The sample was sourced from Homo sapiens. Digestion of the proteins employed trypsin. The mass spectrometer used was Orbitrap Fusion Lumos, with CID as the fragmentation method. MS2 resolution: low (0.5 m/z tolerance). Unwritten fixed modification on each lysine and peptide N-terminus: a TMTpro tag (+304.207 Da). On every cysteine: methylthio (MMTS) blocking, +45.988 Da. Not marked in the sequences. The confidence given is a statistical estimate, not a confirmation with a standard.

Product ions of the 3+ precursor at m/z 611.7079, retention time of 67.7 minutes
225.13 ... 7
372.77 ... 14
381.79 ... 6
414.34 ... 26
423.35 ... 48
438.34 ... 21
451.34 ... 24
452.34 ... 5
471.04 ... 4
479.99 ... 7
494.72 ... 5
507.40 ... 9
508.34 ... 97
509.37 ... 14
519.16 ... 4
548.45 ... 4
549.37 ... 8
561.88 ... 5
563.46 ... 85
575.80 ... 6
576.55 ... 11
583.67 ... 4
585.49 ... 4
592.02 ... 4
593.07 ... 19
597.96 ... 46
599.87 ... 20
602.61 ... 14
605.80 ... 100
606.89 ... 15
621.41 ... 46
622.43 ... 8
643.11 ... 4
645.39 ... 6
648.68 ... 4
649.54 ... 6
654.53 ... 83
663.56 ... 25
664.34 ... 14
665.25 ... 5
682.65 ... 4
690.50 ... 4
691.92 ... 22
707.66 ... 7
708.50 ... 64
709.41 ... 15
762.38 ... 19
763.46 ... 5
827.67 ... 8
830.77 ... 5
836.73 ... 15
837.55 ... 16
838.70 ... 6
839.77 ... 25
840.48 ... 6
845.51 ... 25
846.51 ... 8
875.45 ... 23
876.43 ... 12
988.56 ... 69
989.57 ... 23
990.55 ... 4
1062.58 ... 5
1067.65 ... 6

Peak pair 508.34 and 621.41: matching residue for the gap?
The gap amounts to 113.07; the matching residue is leucine or isoleucine (L/I) at residue mass 113.08.

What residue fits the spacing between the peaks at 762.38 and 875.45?
The observed gap, 113.07, agrees with the residue mass of leucine or isoleucine (L/I), 113.08.

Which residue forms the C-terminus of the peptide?
K (lysine).

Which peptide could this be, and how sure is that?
{"SSPSVLIHSLGK": 0.99}

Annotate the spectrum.
605.80 -> p-H2O+++, 508.34 -> y2, 563.46 -> b8++, 654.53 -> b10-H2O++, 988.56 -> b7, 708.50 -> y4, 423.35 -> y5++, 621.41 -> y3, 597.96 -> b9-H2O++, 845.51 -> y5, 663.56 -> b10++, 451.34 -> y1, 875.45 -> b6, 989.57 -> b7 iso1, 691.92 -> b11++, 438.34 -> b6++, 762.38 -> b5, 709.41 -> y4 iso1, 509.37 -> y2 iso1, 876.43 -> b6 iso1, 622.43 -> y3 iso1, 846.51 -> y5 iso1, 479.99 -> y6++, 645.39 -> b4-H2O, 763.46 -> b5 iso1, 494.72 -> b7++, 452.34 -> y1 iso1, 690.50 -> y4-H2O

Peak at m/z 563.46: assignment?
The peak at m/z 563.46 comes from b8++, that is, the first 8 residues (SSPSVLIH), charge 2+.

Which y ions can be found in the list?
y1, y2, y3, y4, y5 and y6.

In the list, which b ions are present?
b5, b6, b7, b8, b10 and b11.

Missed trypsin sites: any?
Zero.